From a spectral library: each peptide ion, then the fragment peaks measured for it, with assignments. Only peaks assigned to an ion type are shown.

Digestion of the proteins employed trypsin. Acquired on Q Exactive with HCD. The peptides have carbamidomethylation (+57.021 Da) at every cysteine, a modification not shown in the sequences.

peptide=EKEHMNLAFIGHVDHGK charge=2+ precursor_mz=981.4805
195.087 / 0.26 int(GH)
204.134 / 0.23 y2
240.134 / 0.17 b2-H2O
249.098 / 0.16 int(EH-H2O)
253.093 / 0.18 int(DH)
267.108 / 0.23 int(EH)
269.106 / 0.20 int(HM)
323.182 / 0.13 y3-H2O
341.192 / 1.00 y3
369.175 / 0.14 b3-H2O
387.186 / 0.14 b3
398.149 / 0.14 int(EHM)
409.182 / 0.17 int(GHVD)
456.219 / 0.47 y4
496.254 / 0.16 y9-H2O++
506.235 / 0.22 b4-H2O
524.246 / 0.26 b4
555.287 / 0.23 y5
637.276 / 0.14 b5-H2O
655.283 / 0.16 b5
692.344 / 0.24 y6
731.354 / 0.15 y7-H2O
749.367 / 0.70 y7
788.394 / 0.19 y14++
788.896 / 0.30 y14++ 13C
862.452 / 0.34 y8
864.397 / 0.14 b7-H2O
882.409 / 0.19 b7
908.430 / 0.10 b16++
935.439 / 0.11 b8-H2O
936.436 / 0.13 b8-H2O 13C
953.454 / 0.13 b8
972.479 / 0.38 parent-H2O++
972.980 / 0.83 parent-NH3++
1009.519 / 0.33 y9
1080.558 / 0.45 y10
1100.521 / 0.14 b9
1193.642 / 0.19 y11
1213.602 / 0.21 b10
1290.668 / 0.11 y12-NH3
1307.685 / 0.44 y12
1407.688 / 0.11 b12
1438.722 / 0.27 y13
1439.730 / 0.32 y13 13C
1604.760 / 0.14 b14-NH3
1621.778 / 0.12 b14
1622.778 / 0.22 b14 13C
Chance of being right: 90%

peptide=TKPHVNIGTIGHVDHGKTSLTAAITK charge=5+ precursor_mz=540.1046
186.124 / 0.16 int(GK)
187.144 / 0.16 int(TI-CO)
200.139 / 0.27 int(NI-CO)
207.124 / 0.12 int(PH-CO)
209.140 / 0.10 int(HV-CO)
212.139 / 0.22 b2-H2O
214.118 / 0.18 int(VN)
215.139 / 0.10 int(TI)
228.134 / 0.09 int(NI)
230.150 / 0.50 b2
235.119 / 1.00 int(PH)
237.134 / 0.09 int(HV)
244.129 / 0.12 int(TAA)
248.160 / 0.61 y2
334.187 / 0.14 int(PHV)
339.189 / 0.17 b6++
357.213 / 0.10 int(LTAA)
361.244 / 0.19 y3
432.282 / 0.25 y4
448.231 / 0.23 int(PHVN)
464.262 / 0.34 b4
503.319 / 0.29 y5
526.958 / 0.09 y15+++
527.290 / 0.10 y15+++ 13C
536.501 / 0.09 parent-H2O^5
536.701 / 0.09 parent-NH3^5
536.901 / 0.10 parent-NH3^5 13C
545.966 / 0.09 y16+++
546.296 / 0.10 y16+++ 13C
561.315 / 0.12 int(PHVNI)
604.366 / 0.61 y6
614.357 / 0.26 y12++
636.350 / 0.20 y19+++
671.870 / 0.14 y13++
677.373 / 0.10 b6
712.394 / 0.09 y14-H2O++
717.450 / 0.20 y7
721.404 / 0.13 y14++
789.933 / 0.10 y15++
804.482 / 0.26 y8
818.445 / 0.21 y16++
905.531 / 0.27 y9
954.021 / 0.15 y19++
Chance of being right: 99%

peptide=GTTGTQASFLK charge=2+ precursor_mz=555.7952
84.045 / 0.26 immonium Q-NH3
84.081 / 0.58 immonium K-NH3
86.097 / 1.00 immonium L/I
101.071 / 0.11 immonium Q
120.081 / 0.32 immonium F
129.102 / 0.66 y1-H2O
130.086 / 0.38 y1-NH3
131.082 / 0.48 a2
141.066 / 0.20 b2-H2O
147.113 / 0.68 y1
159.076 / 0.48 b2
212.103 / 0.05 int(TQ-H2O)
230.113 / 0.05 int(TQ)
242.113 / 0.37 b3-H2O
260.197 / 0.24 y2
299.135 / 0.06 b4-H2O
407.265 / 0.12 y3
417.230 / 0.08 y8-H2O++
467.753 / 0.28 y9-H2O++
494.297 / 0.19 y4
565.335 / 0.28 y5
676.371 / 0.09 y6-NH3
693.394 / 0.19 y6
794.440 / 0.17 y7
833.451 / 0.13 y8-H2O
851.461 / 0.37 y8
934.499 / 0.06 y9-H2O
952.509 / 0.20 y9
Chance of being right: 99%